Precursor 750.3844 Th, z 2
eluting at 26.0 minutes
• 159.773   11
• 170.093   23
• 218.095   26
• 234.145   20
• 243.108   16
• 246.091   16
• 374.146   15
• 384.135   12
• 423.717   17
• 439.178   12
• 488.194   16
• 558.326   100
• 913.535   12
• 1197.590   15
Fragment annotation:
y2 234.145
y5 558.326
b2 246.091
b3 374.146
b4 488.194
a2 218.095
internal QN 243.108
Proposed peptide: NMQNVQNIPNISK - 90%
Modified residues: none
Monoisotopic mass: 1498.7562 Da
Error: -1.3 ppm
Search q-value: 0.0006
Neutral mass: 1498.754 Da
Order not fixed by the main ion series: N1-M2, V5-I8, P9-I11, S12-K13

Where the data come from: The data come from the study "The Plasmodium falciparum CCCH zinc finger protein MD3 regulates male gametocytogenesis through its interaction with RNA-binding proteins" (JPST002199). Sample conditions: organism: Plasmodium falciparum. Digestion was done with trypsin. Peptide fragmentation: HCD.